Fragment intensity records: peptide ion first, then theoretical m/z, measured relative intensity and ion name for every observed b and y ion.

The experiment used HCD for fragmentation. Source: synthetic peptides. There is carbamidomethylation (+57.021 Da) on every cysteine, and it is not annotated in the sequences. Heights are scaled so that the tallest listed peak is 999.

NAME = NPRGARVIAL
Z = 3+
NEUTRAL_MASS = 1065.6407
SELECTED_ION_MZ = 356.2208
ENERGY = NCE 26
|mz|Relative|annotation|
|:-:|:-:|:-:|
|132.1019|444|y1|
|203.1390|96|y2|
|326.6855|154|b6^2+|
|368.2041|28|b3|
|376.2197|157|b7^2+|
|432.7617|579|b8^2+|
|468.2803|999|b9^2+|
|476.8062|276|y9^2+|

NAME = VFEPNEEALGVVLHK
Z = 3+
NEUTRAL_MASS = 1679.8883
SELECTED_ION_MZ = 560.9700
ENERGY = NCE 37
|mz|Relative|annotation|
|:-:|:-:|:-:|
|147.1128|355|y1|
|247.1441|618|b2|
|284.1717|709|y2|
|376.1867|148|b3|
|383.2527|84|y7^2+|
|397.2558|400|y3|
|496.3242|309|y4|
|595.3926|102|y5|
|652.4141|999|y6|
|653.3617|186|y12^2+|
|716.3250|102|b6|
|765.4981|308|y7|
|836.5353|256|y8|
|965.5778|170|y9|
|1094.6205|148|y10|
|1208.6633|148|y11|

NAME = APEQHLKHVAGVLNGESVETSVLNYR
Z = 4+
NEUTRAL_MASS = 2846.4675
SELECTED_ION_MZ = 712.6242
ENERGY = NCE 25
|mz|Relative|annotation|
|:-:|:-:|:-:|
|169.0972|31|b2|
|175.1190|47|y1|
|298.1397|20|b3|
|332.6925|22|y5^2+|
|338.1823|116|y2|
|376.2085|15|y6^2+|
|426.1983|23|b4|
|426.7323|84|y7^2+|
|452.2252|416|y3|
|491.2536|49|y8^2+|
|498.9440|42|b14^3+|
|517.9512|78|b15^3+|
|520.7855|69|b9^2+|
|540.7878|24|y9^2+|
|556.3040|93|b10^2+|
|560.9654|91|b16^3+|
|563.2573|20|b5|
|565.3093|999|y4|
|584.3038|380|y10^2+|
|584.8147|24|b11^2+|
|589.9761|184|b17^3+|
|622.9989|40|b18^3+|
|634.3489|137|b12^2+|
|664.3777|394|y5|
|666.0131|198|b19^3+|
|676.3413|41|b6|
|690.8909|169|b13^2+|
|747.9124|196|b14^2+|
|751.4097|526|y6|
|776.4232|210|b15^2+|
|804.4363|33|b7|
|840.9445|447|b16^2+|
|852.4574|632|y7|
|884.4604|542|b17^2+|
|904.4629|34|y17^2+|
|933.9947|273|b18^2+|
|981.5000|544|y8|
|998.5160|203|b19^2+|
|1080.5684|53|y9|
|1092.5558|25|b21^2+|
|1142.0901|30|b22^2+|
|1167.6005|52|y10|

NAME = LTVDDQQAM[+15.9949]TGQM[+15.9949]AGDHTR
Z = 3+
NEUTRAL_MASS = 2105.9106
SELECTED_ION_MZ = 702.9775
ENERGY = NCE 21
|mz|Relative|annotation|
|:-:|:-:|:-:|
|175.1190|10|y1|
|207.1164|7|y3^2+|
|215.1390|403|b2|
|276.1666|10|y2|
|314.2074|12|b3|
|328.6592|9|y6^2+|
|402.1769|17|y7^2+|
|413.2256|9|y3|
|429.2344|71|b4|
|466.2061|12|y8^2+|
|494.7169|39|y9^2+|
|544.2613|46|b5|
|545.2407|46|y10^2+|
|585.2739|21|y5|
|618.7584|70|y11^2+|
|654.2770|172|y12^2+|
|656.3110|35|y6|
|672.3199|26|b6|
|718.3063|143|y13^2+|
|782.3356|125|y14^2+|
|800.3785|29|b7|
|803.3464|25|y7|
|839.8491|227|y15^2+|
|871.4156|10|b8|
|897.3625|711|y16^2+|
|916.3829|13|b17^2+|
|931.4050|9|y8|
|946.8967|999|y17^2+|
|966.9067|6|b18^2+|
|988.4265|33|y9|
|997.4205|238|y18^2+|
|1018.4510|5|b9|
|1089.4742|9|y10|
|1236.5096|6|y11|

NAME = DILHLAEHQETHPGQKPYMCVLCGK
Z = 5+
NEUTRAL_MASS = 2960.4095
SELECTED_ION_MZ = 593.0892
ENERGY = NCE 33
|mz|Relative|annotation|
|:-:|:-:|:-:|
|147.1128|225|y1|
|204.1343|269|y2|
|229.1183|453|b2|
|240.1343|134|b4^2+|
|364.1649|564|y3|
|368.6777|95|y6^2+|
|465.2456|46|b8^2+|
|477.2490|597|y4|
|479.2613|227|b4|
|513.2490|999|y13^3+|
|529.2749|136|b9^2+|
|564.2559|177|y9^2+|
|569.6130|51|b15^3+|
|576.3174|409|y5|
|592.3453|123|b5|
|612.3113|44|b16^3+|
|628.3034|155|y10^2+|
|644.3200|171|b11^2+|
|663.3824|101|b6|
|678.3182|97|y17^3+|
|712.8495|209|b12^2+|
|720.8434|132|y12^2+|
|724.0045|133|y18^3+|
|736.3480|604|y6|
|769.3698|619|y13^2+|
|790.6978|145|y20^3+|
|792.4250|180|b7|
|828.3925|315|y21^3+|
|829.0632|359|b21^3+|
|867.3885|212|y7|
|1030.4519|74|y8|
|1127.5046|301|y9|

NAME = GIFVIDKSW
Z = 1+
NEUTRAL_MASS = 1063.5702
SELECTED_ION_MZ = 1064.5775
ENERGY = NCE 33
|mz|Relative|annotation|
|:-:|:-:|:-:|
|171.1128|77|b2|
|205.0972|9|y1|
|292.1292|52|y2|
|318.1812|999|b3|
|417.2496|437|b4|
|420.2242|142|y3|
|530.3337|43|b5|
|535.2511|109|y4|
|645.3607|22|b6|
|648.3351|64|y5|
|747.4036|27|y6|
|773.4556|12|b7|
|860.4876|140|b8|
|894.4720|15|y7|

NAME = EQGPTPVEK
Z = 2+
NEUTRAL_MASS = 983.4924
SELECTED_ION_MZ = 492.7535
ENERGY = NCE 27
|mz|Relative|annotation|
|:-:|:-:|:-:|
|147.1128|164|y1|
|258.1085|166|b2|
|276.1554|251|y2|
|315.1299|23|b3|
|335.6921|195|y6^2+|
|364.2029|155|y7^2+|
|375.2238|33|y3|
|428.2322|48|y8^2+|
|472.2766|999|y4|
|573.3243|107|y5|
|670.3770|197|y6|
|727.3985|977|y7|
|838.3941|32|b8|

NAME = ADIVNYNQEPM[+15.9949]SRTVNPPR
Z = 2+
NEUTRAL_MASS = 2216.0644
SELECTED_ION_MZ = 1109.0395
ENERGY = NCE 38
|mz|Relative|annotation|
|:-:|:-:|:-:|
|175.1190|363|y1|
|272.1717|94|y2|
|300.1554|891|b3|
|369.2245|999|y3|
|399.2238|324|b4|
|483.2674|239|y4|
|513.2667|191|b5|
|582.3358|283|y5|
|585.8060|197|y10^2+|
|676.3301|223|b6|
|683.3835|392|y6|
|918.4316|70|b8|
|926.5167|70|y8|
|1016.0074|65|y17^2+|

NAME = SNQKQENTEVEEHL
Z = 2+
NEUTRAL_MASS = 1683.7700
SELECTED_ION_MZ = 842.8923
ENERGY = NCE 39
|mz|Relative|annotation|
|:-:|:-:|:-:|
|202.0822|342|b2|
|269.1608|999|y2|
|330.1408|156|b3|
|398.2034|213|y3|
|458.2358|46|b4|
|527.2460|277|y4|
|586.2944|174|b5|
|626.3144|120|y5|
|715.3369|58|b6|
|755.3570|72|y6|
|856.4047|44|y7|
|970.4476|98|y8|
|1059.4701|39|b9|
|1099.4902|93|y9|
|1227.5488|45|y10|